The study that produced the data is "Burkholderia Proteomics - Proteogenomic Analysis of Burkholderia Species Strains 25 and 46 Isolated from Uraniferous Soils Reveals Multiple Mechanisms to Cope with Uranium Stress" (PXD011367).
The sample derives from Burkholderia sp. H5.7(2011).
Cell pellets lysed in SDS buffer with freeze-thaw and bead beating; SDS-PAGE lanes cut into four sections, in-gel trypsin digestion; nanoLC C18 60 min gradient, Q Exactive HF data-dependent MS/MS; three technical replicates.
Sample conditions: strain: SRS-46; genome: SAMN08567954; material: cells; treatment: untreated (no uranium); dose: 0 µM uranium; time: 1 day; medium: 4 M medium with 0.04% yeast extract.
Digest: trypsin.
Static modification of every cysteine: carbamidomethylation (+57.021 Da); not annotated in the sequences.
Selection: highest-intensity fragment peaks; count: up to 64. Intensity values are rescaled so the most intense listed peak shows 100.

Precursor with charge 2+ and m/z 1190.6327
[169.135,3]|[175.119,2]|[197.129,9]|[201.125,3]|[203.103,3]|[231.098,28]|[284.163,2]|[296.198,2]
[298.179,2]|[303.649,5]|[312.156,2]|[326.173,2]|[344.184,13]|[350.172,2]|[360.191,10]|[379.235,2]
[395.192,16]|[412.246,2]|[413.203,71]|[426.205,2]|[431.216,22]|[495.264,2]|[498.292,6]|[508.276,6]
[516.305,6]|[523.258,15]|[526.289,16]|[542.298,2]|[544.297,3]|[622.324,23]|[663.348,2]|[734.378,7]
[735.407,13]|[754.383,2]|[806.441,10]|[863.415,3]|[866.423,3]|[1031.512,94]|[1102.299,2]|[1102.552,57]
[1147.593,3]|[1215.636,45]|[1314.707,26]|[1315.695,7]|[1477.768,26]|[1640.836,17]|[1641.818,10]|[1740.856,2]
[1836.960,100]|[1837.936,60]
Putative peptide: TELSIPVYYVIAPAEASSNLSR (firm)
Mods: none
Molecular formula: C107H170N26O35
Intensity explained: 81%
Cleavages seen: 14 of 21
Precursor neutral mass: 2379.251 Da
Order taken from the database: T1-E2, P6-V7, P13-A14, S17-S21
Labelled peaks:
[169.135,3] "internal PV-28"|[175.119,2] "y1"|[197.129,9] "internal PV"|[201.125,3] "internal LS"|[203.103,3] "a2"|[231.098,28] "b2"|[284.163,2] "none"|[296.198,2] "none"
[298.179,2] "internal SIP"|[303.649,5] "none"|[312.156,2] "none"|[326.173,2] "b3-18"|[344.184,13] "b3"|[350.172,2] "none"|[360.191,10] "internal PVY"|[379.235,2] "none"
[395.192,16] "none"|[412.246,2] "none"|[413.203,71] "b4-18"|[426.205,2] "internal VYY"|[431.216,22] "b4"|[495.264,2] "none"|[498.292,6] "none"|[508.276,6] "none"
[516.305,6] "a5"|[523.258,15] "internal PVYY"|[526.289,16] "b5-18"|[542.298,2] "none"|[544.297,3] "b5"|[622.324,23] "internal PVYYV"|[663.348,2] "y6"|[734.378,7] "y7"
[735.407,13] "internal PVYYVI"|[754.383,2] "none"|[806.441,10] "none"|[863.415,3] "y8"|[866.423,3] "none"|[1031.512,94] "y10"|[1102.299,2] "none"|[1102.552,57] "y11"
[1147.593,3] "b10-18"|[1215.636,45] "y12"|[1314.707,26] "y13"|[1315.695,7] "none"|[1477.768,26] "y14"|[1640.836,17] "y15"|[1641.818,10] "none"|[1740.856,2] "none"
[1836.960,100] "y17"|[1837.936,60] "none"